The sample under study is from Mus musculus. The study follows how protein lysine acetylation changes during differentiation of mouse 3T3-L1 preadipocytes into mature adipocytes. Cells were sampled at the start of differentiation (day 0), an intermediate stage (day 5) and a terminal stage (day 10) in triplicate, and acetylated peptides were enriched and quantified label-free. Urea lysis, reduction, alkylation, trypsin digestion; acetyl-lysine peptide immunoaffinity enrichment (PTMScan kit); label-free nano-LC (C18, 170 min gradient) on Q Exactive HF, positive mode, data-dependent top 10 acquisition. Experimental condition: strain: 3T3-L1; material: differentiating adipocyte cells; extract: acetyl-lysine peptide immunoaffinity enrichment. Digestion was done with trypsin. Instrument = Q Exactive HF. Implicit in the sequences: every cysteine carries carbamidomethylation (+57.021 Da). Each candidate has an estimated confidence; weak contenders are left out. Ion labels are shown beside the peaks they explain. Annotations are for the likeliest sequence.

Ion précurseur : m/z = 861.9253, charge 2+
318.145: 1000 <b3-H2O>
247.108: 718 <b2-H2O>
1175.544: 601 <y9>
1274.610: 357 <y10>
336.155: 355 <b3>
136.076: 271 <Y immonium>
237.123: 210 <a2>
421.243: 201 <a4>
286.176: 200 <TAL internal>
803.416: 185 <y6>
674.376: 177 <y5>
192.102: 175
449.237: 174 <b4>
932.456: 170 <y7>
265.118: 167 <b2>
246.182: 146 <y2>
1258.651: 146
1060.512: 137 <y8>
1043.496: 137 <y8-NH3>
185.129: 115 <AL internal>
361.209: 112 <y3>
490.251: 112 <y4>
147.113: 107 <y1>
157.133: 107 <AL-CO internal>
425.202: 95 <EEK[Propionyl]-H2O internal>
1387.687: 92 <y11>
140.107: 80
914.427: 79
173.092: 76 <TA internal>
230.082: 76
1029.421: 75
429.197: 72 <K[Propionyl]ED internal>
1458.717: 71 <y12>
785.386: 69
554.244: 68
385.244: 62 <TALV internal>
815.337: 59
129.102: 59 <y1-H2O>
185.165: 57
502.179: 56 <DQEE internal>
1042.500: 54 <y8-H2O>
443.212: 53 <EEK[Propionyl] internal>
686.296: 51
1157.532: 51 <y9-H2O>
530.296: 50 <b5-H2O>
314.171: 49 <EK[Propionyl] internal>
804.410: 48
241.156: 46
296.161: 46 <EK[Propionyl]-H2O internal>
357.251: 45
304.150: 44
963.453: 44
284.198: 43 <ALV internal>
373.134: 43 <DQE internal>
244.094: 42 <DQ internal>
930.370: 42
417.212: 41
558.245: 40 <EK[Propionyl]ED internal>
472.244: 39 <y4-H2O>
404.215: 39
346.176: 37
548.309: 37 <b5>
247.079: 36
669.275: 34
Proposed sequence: YTALVDQEEK[Propionyl]EDVK
Probability correct: 0.90
Modified residues: propionylation on K10
Formula: C75H119N17O29
Precursor mass error: +0.0 ppm
Bonds covered: 12 of 13
Organism: Mus musculus
Residues whose order the peaks leave open: Y1-T2